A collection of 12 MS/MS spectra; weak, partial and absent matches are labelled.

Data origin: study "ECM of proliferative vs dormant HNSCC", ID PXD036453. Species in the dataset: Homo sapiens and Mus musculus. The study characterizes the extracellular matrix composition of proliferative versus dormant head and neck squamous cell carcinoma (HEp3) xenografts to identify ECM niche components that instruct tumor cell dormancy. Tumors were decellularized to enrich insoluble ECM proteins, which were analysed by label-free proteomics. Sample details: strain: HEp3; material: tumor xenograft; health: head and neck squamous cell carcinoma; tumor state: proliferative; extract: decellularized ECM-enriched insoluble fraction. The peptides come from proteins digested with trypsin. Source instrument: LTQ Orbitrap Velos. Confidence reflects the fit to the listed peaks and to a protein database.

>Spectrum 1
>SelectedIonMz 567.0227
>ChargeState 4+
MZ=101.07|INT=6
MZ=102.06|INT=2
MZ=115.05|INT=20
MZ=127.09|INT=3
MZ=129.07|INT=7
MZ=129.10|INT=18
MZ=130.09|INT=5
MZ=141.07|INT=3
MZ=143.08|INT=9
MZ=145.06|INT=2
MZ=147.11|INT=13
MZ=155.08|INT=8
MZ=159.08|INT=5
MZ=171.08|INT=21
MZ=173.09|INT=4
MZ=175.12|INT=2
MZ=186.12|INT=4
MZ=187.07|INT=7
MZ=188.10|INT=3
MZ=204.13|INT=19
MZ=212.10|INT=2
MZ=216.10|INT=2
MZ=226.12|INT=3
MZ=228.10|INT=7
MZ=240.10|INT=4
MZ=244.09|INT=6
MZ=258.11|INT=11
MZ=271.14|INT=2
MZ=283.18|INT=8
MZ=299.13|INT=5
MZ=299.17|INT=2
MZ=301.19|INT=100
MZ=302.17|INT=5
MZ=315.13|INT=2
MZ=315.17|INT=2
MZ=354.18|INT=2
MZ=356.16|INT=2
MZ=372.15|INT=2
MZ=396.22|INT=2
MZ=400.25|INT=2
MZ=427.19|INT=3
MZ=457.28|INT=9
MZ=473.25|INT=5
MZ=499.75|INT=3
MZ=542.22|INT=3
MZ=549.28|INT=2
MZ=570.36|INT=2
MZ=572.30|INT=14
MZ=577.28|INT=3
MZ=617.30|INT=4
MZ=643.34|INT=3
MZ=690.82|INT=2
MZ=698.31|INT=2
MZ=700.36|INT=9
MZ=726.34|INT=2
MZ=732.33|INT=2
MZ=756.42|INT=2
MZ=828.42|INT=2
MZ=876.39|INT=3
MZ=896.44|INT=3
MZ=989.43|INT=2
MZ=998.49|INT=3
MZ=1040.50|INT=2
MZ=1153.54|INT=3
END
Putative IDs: {"GGP(ox)GSP(ox)GPKGEKGEP(ox)GGAGADGVPGK": "65%"}
Assignments:
101.07,internal GA-CO
102.06,Imm-E
115.05,b2
127.09,internal GP-CO
129.07,internal GA
129.10,y1-H2O
130.09,y1-NH3
143.08,internal GP(ox)-CO
145.06,internal GS
147.11,y1
155.08,internal GP
159.08,internal GE-CO
171.08,internal GP(ox)
186.12,y2-H2O
187.07,internal GE
204.13,y2
228.10,b3
240.10,internal P(ox)GS-H2O
244.09,internal GAD
258.11,internal P(ox)GS
283.18,y3-H2O
299.13,internal P(ox)GGA
301.19,y3
315.13,internal GP(ox)GS
315.17,internal KGE
356.16,internal P(ox)GGAG
372.15,b5
396.22,internal P(ox)GPK
400.25,y4
427.19,internal P(ox)GGAGA
457.28,y5
499.75,y12++
542.22,b7
572.30,y6
643.34,y7
690.82,b15++
700.36,y8
828.42,y10
998.49,y12

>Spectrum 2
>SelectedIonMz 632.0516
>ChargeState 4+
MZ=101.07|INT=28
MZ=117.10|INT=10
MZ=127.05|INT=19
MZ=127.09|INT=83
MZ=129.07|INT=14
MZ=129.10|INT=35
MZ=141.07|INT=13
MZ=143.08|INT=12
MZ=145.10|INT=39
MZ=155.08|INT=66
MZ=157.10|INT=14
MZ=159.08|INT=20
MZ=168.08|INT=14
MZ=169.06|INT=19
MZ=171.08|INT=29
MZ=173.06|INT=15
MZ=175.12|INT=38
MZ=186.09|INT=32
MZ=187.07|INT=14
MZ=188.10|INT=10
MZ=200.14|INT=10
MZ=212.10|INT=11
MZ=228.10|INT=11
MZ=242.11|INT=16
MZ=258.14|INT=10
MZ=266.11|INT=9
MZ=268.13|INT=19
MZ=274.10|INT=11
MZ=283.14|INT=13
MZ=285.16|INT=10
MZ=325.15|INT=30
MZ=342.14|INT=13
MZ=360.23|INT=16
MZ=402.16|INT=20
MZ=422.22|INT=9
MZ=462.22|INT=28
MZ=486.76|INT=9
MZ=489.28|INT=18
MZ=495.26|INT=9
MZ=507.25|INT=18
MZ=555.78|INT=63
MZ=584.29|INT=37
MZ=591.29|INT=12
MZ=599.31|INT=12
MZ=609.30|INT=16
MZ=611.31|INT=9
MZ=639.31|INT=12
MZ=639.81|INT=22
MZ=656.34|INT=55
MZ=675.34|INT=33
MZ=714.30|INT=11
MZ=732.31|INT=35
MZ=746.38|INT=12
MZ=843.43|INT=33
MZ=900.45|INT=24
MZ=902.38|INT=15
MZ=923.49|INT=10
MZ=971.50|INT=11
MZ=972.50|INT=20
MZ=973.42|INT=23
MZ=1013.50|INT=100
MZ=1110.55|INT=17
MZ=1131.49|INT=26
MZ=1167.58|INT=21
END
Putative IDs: no reliable match

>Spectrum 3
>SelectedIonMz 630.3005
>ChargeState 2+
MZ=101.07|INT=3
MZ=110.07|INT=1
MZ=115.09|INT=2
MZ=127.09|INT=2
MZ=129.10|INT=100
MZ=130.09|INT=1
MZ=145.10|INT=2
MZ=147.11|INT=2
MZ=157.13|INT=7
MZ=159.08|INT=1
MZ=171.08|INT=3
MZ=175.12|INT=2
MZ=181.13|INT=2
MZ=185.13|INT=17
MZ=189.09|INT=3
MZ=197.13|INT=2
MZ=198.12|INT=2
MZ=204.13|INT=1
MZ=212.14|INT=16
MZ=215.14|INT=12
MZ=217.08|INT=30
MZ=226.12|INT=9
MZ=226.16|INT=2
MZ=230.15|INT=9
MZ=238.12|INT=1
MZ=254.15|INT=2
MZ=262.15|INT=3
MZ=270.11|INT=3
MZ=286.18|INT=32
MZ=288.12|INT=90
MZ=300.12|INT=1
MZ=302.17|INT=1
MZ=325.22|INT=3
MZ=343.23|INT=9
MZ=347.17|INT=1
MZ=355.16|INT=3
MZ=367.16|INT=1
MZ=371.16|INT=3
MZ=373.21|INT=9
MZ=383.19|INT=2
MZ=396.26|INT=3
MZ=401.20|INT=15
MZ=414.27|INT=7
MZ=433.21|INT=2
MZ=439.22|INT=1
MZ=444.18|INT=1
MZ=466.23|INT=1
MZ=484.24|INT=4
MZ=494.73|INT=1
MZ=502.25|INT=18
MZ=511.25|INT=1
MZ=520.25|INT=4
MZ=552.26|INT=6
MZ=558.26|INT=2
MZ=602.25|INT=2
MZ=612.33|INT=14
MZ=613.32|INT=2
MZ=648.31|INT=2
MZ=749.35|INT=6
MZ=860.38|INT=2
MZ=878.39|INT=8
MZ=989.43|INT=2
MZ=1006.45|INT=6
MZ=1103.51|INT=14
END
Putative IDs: {"(cam)-VPQETQSGGGSR": "75%"}
Assignments:
101.07,Imm-Q
129.10,a1
175.12,y1
226.16,a2
254.15,b2
262.15,y2
355.16,internal PQE
433.21,y5
494.73,y10-H2O++
511.25,b4
520.25,y6
552.26,y11++
648.31,y7
749.35,y8
860.38,y9-H2O
878.39,y9
989.43,y10-NH3
1006.45,y10
1103.51,y11

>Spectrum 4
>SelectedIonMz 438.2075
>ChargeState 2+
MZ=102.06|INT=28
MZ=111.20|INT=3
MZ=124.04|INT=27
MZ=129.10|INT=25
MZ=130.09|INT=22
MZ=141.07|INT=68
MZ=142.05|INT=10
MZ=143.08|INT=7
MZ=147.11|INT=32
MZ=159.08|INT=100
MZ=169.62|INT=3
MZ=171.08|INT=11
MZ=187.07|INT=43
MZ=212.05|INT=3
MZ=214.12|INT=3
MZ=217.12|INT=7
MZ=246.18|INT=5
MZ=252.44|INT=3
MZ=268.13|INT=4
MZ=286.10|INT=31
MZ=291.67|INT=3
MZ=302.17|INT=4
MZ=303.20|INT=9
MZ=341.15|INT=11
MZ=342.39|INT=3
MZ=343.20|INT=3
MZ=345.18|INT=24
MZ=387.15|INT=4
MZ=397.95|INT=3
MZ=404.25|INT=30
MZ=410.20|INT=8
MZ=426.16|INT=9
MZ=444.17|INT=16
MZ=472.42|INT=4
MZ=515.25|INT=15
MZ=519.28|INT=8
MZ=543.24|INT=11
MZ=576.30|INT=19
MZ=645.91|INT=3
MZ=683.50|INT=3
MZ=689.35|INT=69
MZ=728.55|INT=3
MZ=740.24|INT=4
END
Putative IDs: {"GEP(ox)GDTGVK": "90%"}
Assignments:
102.06,Imm-E
129.10,y1-H2O
130.09,y1-NH3
143.08,internal P(ox)G-CO
147.11,y1
159.08,a2
171.08,internal P(ox)G
187.07,b2
246.18,y2
286.10,internal P(ox)GD
303.20,y3
345.18,y7++
387.15,internal P(ox)GDT
404.25,y4
444.17,internal P(ox)GDTG
519.28,y5
543.24,internal P(ox)GDTGV
576.30,y6
689.35,y7

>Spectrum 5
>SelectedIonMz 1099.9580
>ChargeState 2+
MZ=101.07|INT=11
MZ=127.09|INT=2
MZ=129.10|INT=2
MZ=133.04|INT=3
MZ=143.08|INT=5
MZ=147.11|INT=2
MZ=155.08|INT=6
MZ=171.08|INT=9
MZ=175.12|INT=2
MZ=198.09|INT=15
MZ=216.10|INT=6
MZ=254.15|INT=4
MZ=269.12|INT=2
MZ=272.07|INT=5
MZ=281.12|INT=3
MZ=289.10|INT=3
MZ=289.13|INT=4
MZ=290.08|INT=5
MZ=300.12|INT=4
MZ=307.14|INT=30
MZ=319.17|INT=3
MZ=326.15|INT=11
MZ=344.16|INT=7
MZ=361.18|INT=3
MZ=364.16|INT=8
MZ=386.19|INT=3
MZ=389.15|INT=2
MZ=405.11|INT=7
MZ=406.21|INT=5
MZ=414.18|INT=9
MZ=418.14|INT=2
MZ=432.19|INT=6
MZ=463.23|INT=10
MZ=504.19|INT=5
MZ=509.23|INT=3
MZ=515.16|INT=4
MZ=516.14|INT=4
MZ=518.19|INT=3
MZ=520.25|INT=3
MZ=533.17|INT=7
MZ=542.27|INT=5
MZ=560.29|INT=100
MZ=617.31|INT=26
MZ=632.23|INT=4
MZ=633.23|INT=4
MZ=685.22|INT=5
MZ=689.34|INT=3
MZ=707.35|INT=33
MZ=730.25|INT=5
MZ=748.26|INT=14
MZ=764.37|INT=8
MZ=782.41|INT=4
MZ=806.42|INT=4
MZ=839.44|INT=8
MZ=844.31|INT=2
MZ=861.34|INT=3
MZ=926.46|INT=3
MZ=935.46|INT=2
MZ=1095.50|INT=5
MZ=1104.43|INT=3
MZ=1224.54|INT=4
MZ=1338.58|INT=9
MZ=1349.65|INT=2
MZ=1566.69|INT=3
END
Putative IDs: {"(cam)-GTQC(cam)EDINEC(cam)EVFPGVC(cam)K": "70%"}
Assignments:
101.07,Imm-Q
127.09,internal PG-CO
129.10,y1-H2O
133.04,Imm-C(cam)
147.11,y1
155.08,internal PG
198.09,b2-H2O
216.10,b2
254.15,internal PGV
272.07,internal C(cam)E-H2O
289.10,internal QC(cam)
289.13,y2-H2O
290.08,internal C(cam)E
307.14,y2
326.15,b3-H2O
344.16,b3
389.15,internal C(cam)EV
405.11,internal C(cam)ED
406.21,y3
414.18,internal PGVC(cam)
418.14,internal QC(cam)E
463.23,y4
504.19,b4
518.19,internal C(cam)EDI
533.17,internal QC(cam)ED
560.29,y5
633.23,b5
707.35,y6
730.25,b6-H2O
748.26,b6
806.42,y7
844.31,b7-NH3
861.34,b7
935.46,y8
1095.50,y9
1104.43,b9
1224.54,y10
1338.58,y11
1566.69,y13

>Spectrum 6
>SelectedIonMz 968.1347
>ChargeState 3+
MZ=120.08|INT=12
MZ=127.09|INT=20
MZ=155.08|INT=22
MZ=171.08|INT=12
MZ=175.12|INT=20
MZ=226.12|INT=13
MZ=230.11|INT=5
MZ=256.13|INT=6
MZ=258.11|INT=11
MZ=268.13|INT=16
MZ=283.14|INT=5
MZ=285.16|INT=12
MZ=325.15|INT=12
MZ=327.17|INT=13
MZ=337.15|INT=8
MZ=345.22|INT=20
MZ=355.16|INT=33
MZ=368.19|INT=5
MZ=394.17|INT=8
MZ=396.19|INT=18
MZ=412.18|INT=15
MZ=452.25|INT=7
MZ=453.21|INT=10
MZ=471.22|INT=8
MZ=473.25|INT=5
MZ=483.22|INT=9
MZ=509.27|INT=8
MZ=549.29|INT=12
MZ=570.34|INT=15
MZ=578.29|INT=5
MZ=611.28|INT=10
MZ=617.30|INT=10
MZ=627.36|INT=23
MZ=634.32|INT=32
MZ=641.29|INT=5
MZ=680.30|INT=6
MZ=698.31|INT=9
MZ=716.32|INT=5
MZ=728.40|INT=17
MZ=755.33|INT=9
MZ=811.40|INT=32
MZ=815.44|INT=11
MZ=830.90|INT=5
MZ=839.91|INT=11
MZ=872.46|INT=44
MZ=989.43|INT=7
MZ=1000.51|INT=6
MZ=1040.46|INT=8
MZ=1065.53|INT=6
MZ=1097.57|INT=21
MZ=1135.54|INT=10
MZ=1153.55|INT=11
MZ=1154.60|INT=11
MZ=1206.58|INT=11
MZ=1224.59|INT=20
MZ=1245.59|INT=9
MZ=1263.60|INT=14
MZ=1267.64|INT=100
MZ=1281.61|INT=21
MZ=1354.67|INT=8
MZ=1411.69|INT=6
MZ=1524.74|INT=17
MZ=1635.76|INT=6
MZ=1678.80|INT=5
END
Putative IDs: {"GPTGSAGTSGPP(ox)GLAGPP(ox)GSP(ox)GPQGSTGPQGIR": "70%"}
Assignments:
127.09,a2
155.08,b2
171.08,internal P(ox)G
175.12,y1
226.12,internal PQ
230.11,internal AGT
256.13,b3
258.11,internal P(ox)GS
268.13,internal GPP(ox)
283.14,internal GPQ
325.15,internal GPP(ox)G
345.22,y3
355.16,internal SGPP(ox)
396.19,internal P(ox)GPQ
452.25,internal PP(ox)GLA
453.21,b6-H2O
471.22,b6
509.27,internal PP(ox)GLAG
549.29,y11++
570.34,y5
611.28,b8-H2O
627.36,y6
634.32,y13++
698.31,b9-H2O
716.32,b9
728.40,y7
755.33,b10-H2O
811.40,y17++
815.44,y8
830.90,y18-H2O++
839.91,y18++
872.46,y9
1000.51,y10
1040.46,b13
1065.53,y23++
1097.57,y11
1135.54,b14-H2O
1153.55,b14
1154.60,y12
1206.58,b15-H2O
1224.59,b15
1263.60,b16-H2O
1267.64,y13
1281.61,b16
1354.67,y14
1411.69,y15
1524.74,y16
1635.76,b20
1678.80,y18

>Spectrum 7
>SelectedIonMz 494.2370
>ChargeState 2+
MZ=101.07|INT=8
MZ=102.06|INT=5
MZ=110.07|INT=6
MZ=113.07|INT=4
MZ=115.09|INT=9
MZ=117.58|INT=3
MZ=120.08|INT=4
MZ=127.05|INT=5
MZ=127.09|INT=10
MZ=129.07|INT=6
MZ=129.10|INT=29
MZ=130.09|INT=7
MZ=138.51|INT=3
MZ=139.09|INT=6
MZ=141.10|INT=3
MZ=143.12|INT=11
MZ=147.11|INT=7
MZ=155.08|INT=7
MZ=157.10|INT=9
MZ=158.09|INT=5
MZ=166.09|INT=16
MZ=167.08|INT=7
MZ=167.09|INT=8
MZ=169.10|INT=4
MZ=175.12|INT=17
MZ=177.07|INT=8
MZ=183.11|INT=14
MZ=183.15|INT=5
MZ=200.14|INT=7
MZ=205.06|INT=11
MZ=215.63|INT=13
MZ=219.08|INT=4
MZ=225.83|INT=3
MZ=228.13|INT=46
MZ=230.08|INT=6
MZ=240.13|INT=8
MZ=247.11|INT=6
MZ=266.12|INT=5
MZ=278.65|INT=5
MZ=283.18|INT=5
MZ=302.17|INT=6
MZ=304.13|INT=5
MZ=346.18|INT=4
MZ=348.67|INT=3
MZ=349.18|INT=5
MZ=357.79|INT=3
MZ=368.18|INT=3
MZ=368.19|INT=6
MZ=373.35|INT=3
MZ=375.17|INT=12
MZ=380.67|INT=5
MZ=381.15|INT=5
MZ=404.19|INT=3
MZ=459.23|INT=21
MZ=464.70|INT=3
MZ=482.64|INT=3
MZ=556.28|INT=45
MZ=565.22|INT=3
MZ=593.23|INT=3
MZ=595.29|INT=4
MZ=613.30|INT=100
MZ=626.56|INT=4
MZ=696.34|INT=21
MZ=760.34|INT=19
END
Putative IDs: {"AGVM(ox)GPP(ox)GNR": "75%"}
Assignments:
101.07,a2
127.09,internal GP-CO
129.07,b2
129.10,internal GV-CO
155.08,internal GP
157.10,internal GV
158.09,y1-NH3
175.12,y1
177.07,internal M(ox)G-CO
200.14,a3
205.06,internal M(ox)G
228.13,b3
247.11,internal VM(ox)
278.65,y5++
304.13,internal GVM(ox)
346.18,y3
348.67,y7-CH4SO++
368.19,b5-CH4SO
375.17,b4
380.67,y7++
459.23,y4
556.28,y5
613.30,y6
696.34,y7-CH4SO
760.34,y7

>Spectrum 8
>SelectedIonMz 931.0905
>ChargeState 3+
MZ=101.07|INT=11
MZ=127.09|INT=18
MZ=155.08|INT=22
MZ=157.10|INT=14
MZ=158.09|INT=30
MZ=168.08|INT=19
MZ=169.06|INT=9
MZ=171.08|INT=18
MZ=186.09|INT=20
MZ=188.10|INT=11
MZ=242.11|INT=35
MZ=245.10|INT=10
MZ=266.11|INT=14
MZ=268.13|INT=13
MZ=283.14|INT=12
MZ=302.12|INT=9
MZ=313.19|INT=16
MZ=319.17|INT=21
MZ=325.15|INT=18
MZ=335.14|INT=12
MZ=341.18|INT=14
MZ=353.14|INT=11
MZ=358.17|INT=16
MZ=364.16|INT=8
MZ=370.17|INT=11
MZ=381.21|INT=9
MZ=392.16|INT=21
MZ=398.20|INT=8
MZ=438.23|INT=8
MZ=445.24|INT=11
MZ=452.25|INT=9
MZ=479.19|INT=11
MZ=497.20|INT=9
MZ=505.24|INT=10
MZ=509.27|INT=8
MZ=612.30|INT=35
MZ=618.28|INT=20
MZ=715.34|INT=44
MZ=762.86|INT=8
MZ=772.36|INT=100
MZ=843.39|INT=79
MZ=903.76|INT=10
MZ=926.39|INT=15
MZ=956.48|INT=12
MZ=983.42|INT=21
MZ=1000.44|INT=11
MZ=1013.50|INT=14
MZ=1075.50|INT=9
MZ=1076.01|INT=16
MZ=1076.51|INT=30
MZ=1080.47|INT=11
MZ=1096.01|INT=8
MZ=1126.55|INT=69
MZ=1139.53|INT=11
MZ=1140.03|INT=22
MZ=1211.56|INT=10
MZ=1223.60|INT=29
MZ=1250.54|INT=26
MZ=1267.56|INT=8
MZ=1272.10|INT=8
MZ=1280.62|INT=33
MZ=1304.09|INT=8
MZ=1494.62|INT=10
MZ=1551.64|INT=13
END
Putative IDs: {"QGPSGSSGERGPP(ox)GP(ox)MGPP(ox)GLAGPP(ox)GESGR": "55%", "QGPSGSSGERGPP(ox)GPM(ox)GPP(ox)GLAGPP(ox)GESGR": "15%"}
These differ only in where the modification sits.
Assignments, assuming the first:
101.07,a1
127.09,internal GP-CO
155.08,internal GP
158.09,a2
168.08,b2-H2O
169.06,b2-NH3
171.08,internal P(ox)G
186.09,b2
242.11,internal GPS
245.10,internal P(ox)M
266.11,b3-NH3
268.13,internal GPP(ox)
283.14,b3
302.12,internal GP(ox)M
319.17,y3
325.15,internal GPP(ox)G
353.14,b4-NH3
358.17,y7++
370.17,b4
381.21,internal PP(ox)GL
452.25,internal PP(ox)GLA
497.20,b6-NH3
505.24,y5
509.27,internal PP(ox)GLAG
612.30,y13++
618.28,y6
715.34,y7
762.86,y16++
772.36,y8
843.39,y9
926.39,b10-NH3
956.48,y10
983.42,b11-NH3
1000.44,b11
1013.50,y11
1080.47,b12-NH3
1096.01,y23++
1126.55,y12
1139.53,y24++
1140.03,y24++ M+1
1211.56,y26++
1223.60,y13
1250.54,b14-NH3
1267.56,b14
1280.62,y14
1494.62,b16-NH3
1551.64,b17-NH3

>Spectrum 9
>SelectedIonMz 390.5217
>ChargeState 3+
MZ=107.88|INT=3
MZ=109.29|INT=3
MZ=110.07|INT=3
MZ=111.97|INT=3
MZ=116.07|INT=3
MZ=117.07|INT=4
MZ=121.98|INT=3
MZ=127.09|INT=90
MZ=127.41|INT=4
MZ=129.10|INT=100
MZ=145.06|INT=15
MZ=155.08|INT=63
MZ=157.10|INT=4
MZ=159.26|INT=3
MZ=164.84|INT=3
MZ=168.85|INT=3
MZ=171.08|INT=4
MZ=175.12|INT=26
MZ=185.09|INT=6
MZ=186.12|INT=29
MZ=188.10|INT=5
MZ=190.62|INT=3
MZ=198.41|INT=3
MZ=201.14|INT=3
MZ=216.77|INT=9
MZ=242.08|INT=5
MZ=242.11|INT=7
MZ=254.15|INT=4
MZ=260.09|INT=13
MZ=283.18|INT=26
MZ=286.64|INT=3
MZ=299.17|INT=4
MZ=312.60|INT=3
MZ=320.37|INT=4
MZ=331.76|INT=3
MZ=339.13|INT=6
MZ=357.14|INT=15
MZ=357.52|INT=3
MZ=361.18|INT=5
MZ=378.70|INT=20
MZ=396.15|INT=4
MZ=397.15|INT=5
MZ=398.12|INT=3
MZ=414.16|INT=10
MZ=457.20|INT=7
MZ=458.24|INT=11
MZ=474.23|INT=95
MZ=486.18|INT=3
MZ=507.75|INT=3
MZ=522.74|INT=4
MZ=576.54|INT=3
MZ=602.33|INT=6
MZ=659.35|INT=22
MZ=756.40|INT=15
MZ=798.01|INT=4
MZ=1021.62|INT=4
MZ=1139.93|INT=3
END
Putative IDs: {"GPSGDPGKP(ox)GER": "75%"}
Assignments:
117.07,internal SG-CO
127.09,a2
145.06,internal SG
155.08,b2
157.10,internal PS-CO
171.08,internal P(ox)G
175.12,y1
185.09,internal PS
186.12,internal GK
242.08,internal SGD-H2O
242.11,b3
260.09,internal SGD
283.18,internal PGK
299.17,internal GKP(ox)
357.14,internal PSGD
361.18,y3
378.70,y7++
396.15,b5-H2O
414.16,b5
457.20,y4-NH3
474.23,y4
602.33,y5
659.35,y6
756.40,y7

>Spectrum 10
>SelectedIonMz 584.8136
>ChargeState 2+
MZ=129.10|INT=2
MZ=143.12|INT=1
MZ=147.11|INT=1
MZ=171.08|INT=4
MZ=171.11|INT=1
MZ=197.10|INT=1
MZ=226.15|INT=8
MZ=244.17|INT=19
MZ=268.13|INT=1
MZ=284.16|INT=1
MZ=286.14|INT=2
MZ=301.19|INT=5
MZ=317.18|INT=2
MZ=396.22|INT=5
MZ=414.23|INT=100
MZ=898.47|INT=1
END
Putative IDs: {"GELGDIGLP(ox)GPK": "40%"}
Assignments:
129.10,y1-H2O
143.12,internal LG-CO
147.11,y1
171.08,internal P(ox)G
171.11,internal LG
226.15,y2-H2O
244.17,y2
268.13,internal P(ox)GP
284.16,y3-NH3
286.14,internal LGD
301.19,y3
396.22,y4-H2O
414.23,y4

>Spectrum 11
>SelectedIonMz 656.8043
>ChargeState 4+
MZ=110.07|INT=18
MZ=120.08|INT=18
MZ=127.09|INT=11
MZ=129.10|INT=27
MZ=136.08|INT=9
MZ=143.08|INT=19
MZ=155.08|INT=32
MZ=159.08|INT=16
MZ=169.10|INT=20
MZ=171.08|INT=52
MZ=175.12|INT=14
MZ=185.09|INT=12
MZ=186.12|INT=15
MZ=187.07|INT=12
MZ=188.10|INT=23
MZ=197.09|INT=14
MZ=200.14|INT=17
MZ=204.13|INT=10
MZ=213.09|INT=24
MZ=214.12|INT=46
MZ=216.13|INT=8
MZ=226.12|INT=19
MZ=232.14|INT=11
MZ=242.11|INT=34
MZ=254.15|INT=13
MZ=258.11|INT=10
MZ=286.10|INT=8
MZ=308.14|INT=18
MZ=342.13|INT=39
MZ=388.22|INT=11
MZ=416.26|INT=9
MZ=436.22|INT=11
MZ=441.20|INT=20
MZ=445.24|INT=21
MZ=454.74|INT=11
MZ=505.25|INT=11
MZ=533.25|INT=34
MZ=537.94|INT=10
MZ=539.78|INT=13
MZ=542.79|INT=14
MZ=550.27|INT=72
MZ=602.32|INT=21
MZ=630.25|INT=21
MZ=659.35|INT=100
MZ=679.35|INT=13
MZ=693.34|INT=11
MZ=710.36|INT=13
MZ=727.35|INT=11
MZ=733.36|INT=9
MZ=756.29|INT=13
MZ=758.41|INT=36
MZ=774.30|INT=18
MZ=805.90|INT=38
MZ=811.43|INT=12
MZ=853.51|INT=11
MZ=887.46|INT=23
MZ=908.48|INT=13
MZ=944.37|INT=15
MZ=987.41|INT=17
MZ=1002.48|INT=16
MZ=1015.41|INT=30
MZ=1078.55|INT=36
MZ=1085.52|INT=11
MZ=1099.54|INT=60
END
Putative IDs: {"GDRGENGSP(ox)GAPGAP(ox)GHP(ox)GPP(ox)GPVGPSGK": "30%"}
Assignments:
110.07,Imm-H
129.10,y1-H2O
186.12,y2-H2O
204.13,y2
214.12,y5-H2O++
388.22,y4
445.24,y5
454.74,y10++
505.25,y17+++
539.78,y12++
693.34,y15++
756.29,b8-NH3
805.90,y18++
811.43,y9
908.48,y10
1078.55,y12

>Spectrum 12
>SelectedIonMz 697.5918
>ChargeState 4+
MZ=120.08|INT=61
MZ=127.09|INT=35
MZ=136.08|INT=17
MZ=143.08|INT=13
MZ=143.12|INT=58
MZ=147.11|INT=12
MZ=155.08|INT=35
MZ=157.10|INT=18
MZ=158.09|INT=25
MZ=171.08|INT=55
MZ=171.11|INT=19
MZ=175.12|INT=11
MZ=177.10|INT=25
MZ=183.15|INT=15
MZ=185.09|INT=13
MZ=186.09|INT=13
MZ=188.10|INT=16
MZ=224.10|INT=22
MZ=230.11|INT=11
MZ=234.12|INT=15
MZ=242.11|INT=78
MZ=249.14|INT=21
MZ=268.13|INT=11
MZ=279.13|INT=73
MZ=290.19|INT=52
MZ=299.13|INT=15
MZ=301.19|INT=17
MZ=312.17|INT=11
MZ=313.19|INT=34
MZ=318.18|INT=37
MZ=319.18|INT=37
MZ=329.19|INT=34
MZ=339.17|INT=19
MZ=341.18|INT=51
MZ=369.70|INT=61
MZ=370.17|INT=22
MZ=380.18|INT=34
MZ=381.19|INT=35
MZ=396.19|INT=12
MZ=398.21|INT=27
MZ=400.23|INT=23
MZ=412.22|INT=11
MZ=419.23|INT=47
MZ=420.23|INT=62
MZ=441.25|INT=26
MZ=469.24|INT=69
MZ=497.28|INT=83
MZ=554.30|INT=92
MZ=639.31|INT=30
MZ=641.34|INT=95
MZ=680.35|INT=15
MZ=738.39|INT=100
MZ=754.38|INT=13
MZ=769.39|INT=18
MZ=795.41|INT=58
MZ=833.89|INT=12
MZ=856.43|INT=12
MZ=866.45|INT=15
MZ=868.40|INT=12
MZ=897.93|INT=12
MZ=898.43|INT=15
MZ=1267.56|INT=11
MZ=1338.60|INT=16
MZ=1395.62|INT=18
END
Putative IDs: {"GIP(ox)GAVGAP(ox)GP(ox)AGASGDRGEAGAAGPSGPAGPR": "40%"}
Assignments:
127.09,internal GP-CO
143.08,internal AA
143.12,a2
155.08,internal GP
157.10,internal VG
158.09,y1-NH3
171.08,internal P(ox)G
171.11,b2
175.12,y1
185.09,internal AP(ox)
242.11,internal P(ox)GA
249.14,y5++
299.13,internal GAP(ox)G
312.17,y3-NH3
313.19,a4
329.19,y3
339.17,internal PSGP
341.18,b4
369.70,y8++
398.21,y9++
400.23,y4
412.22,b5
469.24,internal P(ox)GAVGA
497.28,y5
554.30,y6
641.34,y7
738.39,y8
795.41,y9
833.89,y19++
866.45,y10
897.93,y21++
898.43,y21++ M+1